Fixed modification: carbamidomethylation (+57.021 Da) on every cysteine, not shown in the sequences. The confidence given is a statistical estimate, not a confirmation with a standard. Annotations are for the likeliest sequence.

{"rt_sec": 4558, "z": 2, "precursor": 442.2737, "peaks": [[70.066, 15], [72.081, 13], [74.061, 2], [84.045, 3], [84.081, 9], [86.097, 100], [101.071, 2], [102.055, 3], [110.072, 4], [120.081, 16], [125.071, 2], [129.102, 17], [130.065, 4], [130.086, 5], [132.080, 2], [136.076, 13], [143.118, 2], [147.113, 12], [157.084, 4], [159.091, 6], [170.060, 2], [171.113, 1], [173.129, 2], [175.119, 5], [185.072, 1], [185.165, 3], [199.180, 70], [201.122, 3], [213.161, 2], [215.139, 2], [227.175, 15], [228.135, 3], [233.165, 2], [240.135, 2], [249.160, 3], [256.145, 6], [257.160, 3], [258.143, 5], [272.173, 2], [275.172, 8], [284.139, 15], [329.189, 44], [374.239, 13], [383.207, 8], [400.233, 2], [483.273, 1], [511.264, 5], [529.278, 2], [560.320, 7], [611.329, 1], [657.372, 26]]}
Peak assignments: imm. P at 70.066 | imm. V at 72.081 | imm. Q-17 at 84.045 | imm. K-17 at 84.081 | imm. L/I at 86.097 | imm. Q at 101.071 | y1-18 at 129.102 | y1-17 at 130.086 | y1 at 147.113 | imm. W at 159.091 | a2 at 199.180 | b2 at 227.175 | int(VQ) at 228.135 | int(PW-28) at 256.145 | y2-18 at 257.160 | y2-17 at 258.143 | y2 at 275.172 | int(PW) at 284.139 | y5^2 at 329.189 | y3 at 374.239 | int(PWV) at 383.207 | int(PWVQ) at 511.264 | y4 at 560.320 | y5 at 657.372
Possible identities:
#1 LIPWVQK [0.95]
Elemental formula: C44H70N10O9
Monoisotopic mass: 882.5327 Da
Intensity explained: 82%
Bond coverage: 5 of 6
Neutral mass: 882.533 Da
Order not fixed by the main ion series: none

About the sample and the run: Proteolytic enzyme: trypsin.